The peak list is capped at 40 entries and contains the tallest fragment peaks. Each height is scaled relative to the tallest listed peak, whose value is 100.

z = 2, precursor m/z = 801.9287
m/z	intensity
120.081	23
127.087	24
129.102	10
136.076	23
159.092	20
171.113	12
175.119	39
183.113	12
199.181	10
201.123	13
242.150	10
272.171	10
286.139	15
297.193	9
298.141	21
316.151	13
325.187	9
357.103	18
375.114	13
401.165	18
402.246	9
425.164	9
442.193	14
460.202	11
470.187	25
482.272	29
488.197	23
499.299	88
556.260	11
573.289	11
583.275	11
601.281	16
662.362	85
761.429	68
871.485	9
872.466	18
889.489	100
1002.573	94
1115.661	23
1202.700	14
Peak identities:
175.119,y(1)
402.246,y(4)
499.299,y(5)
662.362,y(6)
761.429,y(7)
889.489,y(8)
1002.573,y(9)
1115.661,y(10)
171.113,b(2)
286.139,b(3)
401.165,b(4)
488.197,b(5)
601.281,b(6)
482.272,y(5)-NH3
872.466,y(8)-NH3
470.187,b(5)-H2O
583.275,b(6)-H2O
460.202,a(5)
573.289,a(6)
183.113,SL-H2O internal
201.123,SL internal
242.150,LQ internal
298.141,DSL-H2O internal
316.151,DSL internal
325.187,PGGI internal
375.114,GDDS internal
136.076,imm. Y
Call: IGDDSLLQVYPGGIR (99%)
Precursor mass error: +1.0 ppm | Backbone bonds with an ion: 11 of 14 | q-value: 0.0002 | Protein match: Splicing factor 3b subunit 3 (PTSG_09575, F2ULE1) | Species: Salpingoeca rosetta

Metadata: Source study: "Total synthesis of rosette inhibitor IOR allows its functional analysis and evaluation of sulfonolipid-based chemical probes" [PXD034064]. The enzyme used for digestion was trypsin.